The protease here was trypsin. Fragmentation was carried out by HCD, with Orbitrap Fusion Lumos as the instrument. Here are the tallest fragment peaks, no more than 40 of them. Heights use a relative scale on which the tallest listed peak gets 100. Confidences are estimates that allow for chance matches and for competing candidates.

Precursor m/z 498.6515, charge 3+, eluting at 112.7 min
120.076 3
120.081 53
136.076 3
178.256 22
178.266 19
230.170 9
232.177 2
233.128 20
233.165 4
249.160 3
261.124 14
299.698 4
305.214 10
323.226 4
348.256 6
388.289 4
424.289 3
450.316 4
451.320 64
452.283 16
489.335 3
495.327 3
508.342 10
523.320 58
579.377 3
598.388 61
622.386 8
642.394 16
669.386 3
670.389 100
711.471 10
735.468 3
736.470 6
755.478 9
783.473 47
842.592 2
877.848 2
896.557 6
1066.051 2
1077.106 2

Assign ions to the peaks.
ion	m/z
y1	451.32
y2	598.39
y2(2+)	299.70
y3	711.47
b1	452.28
b2	523.32
b3	670.39
b4	783.47
b5	896.56
a1	424.29
a2	495.33
a3	642.39
a4	755.48
Imm-F	120.08
intact tag	305.21

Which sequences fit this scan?
(+304.21)-FAFLLFK(+304.21)
Posterior probability: 0.99

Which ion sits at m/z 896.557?
The annotation at m/z 896.557 is b5, which stands for the first 5 residues (FAFLL), charge 1+.

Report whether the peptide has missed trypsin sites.
None were missed.

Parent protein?
Large ribosomal subunit protein mL38 (Mrpl38, Q8K2M0), residues 268 to 274.

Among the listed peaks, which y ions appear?
y1, y2 and y3.